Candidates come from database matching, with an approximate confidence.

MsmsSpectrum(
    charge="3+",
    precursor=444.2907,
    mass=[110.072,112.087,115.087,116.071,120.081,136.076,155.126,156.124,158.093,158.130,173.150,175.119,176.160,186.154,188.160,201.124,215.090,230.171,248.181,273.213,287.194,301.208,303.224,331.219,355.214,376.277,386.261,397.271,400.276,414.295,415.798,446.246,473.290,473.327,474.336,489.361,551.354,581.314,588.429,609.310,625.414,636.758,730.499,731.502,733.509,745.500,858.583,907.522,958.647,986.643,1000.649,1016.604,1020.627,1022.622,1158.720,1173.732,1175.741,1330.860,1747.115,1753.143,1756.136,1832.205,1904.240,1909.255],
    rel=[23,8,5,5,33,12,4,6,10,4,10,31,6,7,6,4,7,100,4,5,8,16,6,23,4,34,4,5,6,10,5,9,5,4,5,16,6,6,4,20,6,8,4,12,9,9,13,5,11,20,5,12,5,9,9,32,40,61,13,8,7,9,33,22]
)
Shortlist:
1. (+229.16)-TGK(+229.16)LQIGR: probable
Calculated mass: 1329.8498 Da
Precursor error: +0.3 ppm
Matched intensity: 35%
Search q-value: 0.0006
From protein: Histone-lysine N-methyltransferase 2A (KMT2A, Q03164)
Organism: Homo sapiens
Identified fragments: 230.171 [intact tag] | 1330.860 [parent+] | 175.119 [y1+] | 331.219 [b1+] | 986.643 [b5+] | 858.583 [b4+] | 958.647 [a5+] | 158.093 [y1-NH3+] | 745.500 [b3+] | 112.087 [immonium R-NH3] | 303.224 [a1+] | 1000.649 [y7+]

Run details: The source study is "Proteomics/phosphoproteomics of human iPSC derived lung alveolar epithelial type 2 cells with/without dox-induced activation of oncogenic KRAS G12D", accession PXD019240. Taxonomy: Homo sapiens. Recorded for this sample: strain: iPSC line with NKX2-1 GFP and SFTPC tdTomato reporters; material: iPSC-derived alveolar epithelial type 2 cells; genotype: doxycycline-inducible KRAS G12D in AAVS1; extract: whole proteome; tmt mix: doxycycline vs vehicle. The enzyme used for digestion was trypsin. Analysis was carried out on Q Exactive HF-X. Charge deconvolution was applied to those fragments whose charge was readable.